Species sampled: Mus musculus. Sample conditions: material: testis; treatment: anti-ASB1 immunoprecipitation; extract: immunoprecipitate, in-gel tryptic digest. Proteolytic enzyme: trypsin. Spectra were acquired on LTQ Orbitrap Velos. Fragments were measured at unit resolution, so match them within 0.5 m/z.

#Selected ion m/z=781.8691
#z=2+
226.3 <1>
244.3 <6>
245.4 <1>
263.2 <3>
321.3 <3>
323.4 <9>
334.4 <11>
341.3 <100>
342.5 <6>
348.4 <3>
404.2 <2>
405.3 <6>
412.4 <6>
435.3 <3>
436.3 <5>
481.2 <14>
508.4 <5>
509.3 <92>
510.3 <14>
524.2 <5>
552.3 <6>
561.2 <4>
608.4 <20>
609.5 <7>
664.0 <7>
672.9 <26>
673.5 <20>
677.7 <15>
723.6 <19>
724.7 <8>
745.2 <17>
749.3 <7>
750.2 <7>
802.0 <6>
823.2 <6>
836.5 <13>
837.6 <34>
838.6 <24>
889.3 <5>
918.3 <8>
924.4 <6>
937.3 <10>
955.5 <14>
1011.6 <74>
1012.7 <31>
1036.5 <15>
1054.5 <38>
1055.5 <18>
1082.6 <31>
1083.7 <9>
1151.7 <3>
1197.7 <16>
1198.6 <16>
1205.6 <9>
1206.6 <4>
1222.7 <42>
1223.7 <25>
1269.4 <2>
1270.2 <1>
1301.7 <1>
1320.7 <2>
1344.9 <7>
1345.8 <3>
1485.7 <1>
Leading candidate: FAFDAC[+71.0371]NDVPAPPK [90%]
Modified residues: propionamide on C6; Calculated monoisotopic mass: 1561.7235 Da; Precursor error: +0.1 ppm
Annotated peaks: 226.3 [y2-H2O], 244.3 [y2], 323.4 [y3-H2O], 341.3 [y3], 412.4 [y4], 481.2 [b4], 509.3 [y5], 510.3 [y5 iso1], 524.2 [a5], 552.3 [b5], 608.4 [y6], 609.5 [y6 iso1], 664.0 [y12-H2O++], 672.9 [y12++], 723.6 [y7], 724.7 [y7 iso1], 837.6 [y8], 937.3 [b8-H2O], 955.5 [b8], 1011.6 [y9], 1012.7 [y9 iso1], 1036.5 [b9-H2O], 1054.5 [b9], 1055.5 [b9 iso1], 1082.6 [y10], 1083.7 [y10 iso1], 1151.7 [b10], 1197.7 [y11], 1205.6 [b11-NH3], 1206.6 [b11-NH3 iso1], 1222.7 [b11], 1223.7 [b11 iso1], 1301.7 [b12-H2O], 1344.9 [y12], 1345.8 [y12 iso1]